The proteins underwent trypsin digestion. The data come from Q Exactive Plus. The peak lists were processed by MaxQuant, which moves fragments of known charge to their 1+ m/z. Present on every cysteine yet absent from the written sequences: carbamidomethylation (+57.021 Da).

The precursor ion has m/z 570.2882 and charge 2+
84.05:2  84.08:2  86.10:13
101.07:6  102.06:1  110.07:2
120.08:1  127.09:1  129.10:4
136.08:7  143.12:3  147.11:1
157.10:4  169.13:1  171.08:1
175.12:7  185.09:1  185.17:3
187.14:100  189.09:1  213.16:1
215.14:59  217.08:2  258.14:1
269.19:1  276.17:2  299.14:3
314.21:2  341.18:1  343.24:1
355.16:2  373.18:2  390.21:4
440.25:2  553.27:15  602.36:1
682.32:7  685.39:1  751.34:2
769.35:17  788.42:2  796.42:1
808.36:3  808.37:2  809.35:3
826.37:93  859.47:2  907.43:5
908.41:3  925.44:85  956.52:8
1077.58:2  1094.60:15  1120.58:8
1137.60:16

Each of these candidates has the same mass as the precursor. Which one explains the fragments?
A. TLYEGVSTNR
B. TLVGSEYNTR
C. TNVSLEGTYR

B, peptide TLVGSEYNTR. For the b and y ions, the match counts are 4 for A, 10 for B and 1 for C.

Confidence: 99%
Matched peaks:
175.12: y1
276.17: y2
390.21: y3
553.27: y4
682.32: y5
769.35: y6
826.37: y7
925.44: y8
215.14: b2
314.21: b3
373.18: y3-NH3
751.34: y6-H2O
808.36: y7-H2O
809.35: y7-NH3
907.43: y8-H2O
908.41: y8-NH3
440.25: b5-H2O
187.14: a2
129.10: internal-VG-CO
157.10: internal-VG
185.17: internal-LV-CO
189.09: internal-SE-CO
213.16: internal-LV
217.08: internal-SE
84.05: immonium E-H2O
86.10: immonium L/I
102.06: immonium E
136.08: immonium Y